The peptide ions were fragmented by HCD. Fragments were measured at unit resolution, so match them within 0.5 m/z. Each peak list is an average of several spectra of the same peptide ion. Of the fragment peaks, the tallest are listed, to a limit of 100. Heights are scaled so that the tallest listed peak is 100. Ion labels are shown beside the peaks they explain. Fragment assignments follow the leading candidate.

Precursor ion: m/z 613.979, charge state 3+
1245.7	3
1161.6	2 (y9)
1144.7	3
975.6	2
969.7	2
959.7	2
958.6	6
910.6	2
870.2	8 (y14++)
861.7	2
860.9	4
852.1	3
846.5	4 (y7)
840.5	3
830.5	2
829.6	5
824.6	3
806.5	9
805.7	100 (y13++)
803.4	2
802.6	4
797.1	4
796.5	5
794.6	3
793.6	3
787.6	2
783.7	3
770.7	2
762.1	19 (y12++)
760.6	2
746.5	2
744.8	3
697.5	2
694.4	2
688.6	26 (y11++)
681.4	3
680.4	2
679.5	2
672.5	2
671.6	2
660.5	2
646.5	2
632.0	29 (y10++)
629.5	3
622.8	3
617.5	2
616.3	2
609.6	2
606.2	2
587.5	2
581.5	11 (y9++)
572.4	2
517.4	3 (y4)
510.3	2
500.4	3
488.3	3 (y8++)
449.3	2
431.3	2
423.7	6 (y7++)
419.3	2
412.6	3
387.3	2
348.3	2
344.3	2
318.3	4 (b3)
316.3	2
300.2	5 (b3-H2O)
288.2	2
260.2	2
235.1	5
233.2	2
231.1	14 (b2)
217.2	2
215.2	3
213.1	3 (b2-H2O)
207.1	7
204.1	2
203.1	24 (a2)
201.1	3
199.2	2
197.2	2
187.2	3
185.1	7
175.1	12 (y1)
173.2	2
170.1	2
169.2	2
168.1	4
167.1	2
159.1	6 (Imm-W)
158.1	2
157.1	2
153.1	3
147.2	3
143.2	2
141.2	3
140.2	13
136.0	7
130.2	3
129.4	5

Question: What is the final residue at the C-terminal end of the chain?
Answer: R (arginine).

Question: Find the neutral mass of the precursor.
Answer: By the relation M = (m/z − 1.00728) × 3, M is 1838.915 Da.

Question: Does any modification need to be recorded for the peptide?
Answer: No.

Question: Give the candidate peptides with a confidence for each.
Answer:
#1 TESFLTWESLESVRR (confident, 99%)